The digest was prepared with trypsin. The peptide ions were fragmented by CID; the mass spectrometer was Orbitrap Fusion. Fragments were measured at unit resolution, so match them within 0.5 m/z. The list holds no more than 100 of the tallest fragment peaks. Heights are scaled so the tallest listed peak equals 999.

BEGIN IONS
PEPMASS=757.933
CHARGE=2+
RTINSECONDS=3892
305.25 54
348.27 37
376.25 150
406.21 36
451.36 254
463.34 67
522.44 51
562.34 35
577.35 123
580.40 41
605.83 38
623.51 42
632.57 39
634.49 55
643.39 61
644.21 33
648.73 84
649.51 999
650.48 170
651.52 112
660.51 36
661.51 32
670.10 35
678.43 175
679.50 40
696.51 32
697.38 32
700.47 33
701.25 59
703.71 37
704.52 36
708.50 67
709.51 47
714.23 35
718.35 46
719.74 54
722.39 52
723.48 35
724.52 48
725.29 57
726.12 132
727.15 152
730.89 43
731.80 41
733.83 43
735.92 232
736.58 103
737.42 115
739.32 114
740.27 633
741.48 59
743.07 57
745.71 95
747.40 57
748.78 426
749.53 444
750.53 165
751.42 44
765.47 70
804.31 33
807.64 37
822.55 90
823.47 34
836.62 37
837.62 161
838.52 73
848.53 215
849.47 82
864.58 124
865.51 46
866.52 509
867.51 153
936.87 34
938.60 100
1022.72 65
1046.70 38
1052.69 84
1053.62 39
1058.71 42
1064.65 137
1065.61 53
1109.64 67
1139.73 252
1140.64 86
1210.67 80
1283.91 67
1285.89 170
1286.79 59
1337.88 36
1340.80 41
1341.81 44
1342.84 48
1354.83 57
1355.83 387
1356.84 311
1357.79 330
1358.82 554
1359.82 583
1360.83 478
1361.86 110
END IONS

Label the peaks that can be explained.
y1 +K(+304.21) 451.36; y3 +PT 649.51; y4 +T 750.53; y5 +S 837.62; y6 +T 938.60; y7 +N 1052.69; y8 +S 1139.73; b1 +(+304.21)-A 376.25; b2 +S 463.34; b3 +N 577.35; b4 +T 678.43; b5 +S 765.47; b6 +T 866.52; b8 +PT 1064.65; b4-18 660.51; b5-18 747.40; b6-18 848.53; b8-18 1046.70; a1 348.27; precursor-18^2 748.78; y3 13C 650.48; b4 13C 679.50; y4 13C 751.42; b6 13C 867.51; y7 13C 1053.62; b8 13C 1065.61; y8 13C 1140.64

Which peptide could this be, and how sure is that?
1. (+304.21)-ASNTSTPTK(+304.21) (prob. 99%)

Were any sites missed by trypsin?
Count: 0.

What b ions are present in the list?
b1, b2, b3, b4, b5, b6 and b8.

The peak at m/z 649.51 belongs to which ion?
m/z 649.51 is labelled y3, which refers to the last 3 residues (PTK), charge 1+.

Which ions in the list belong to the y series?
y1, y3, y4, y5, y6, y7 and y8.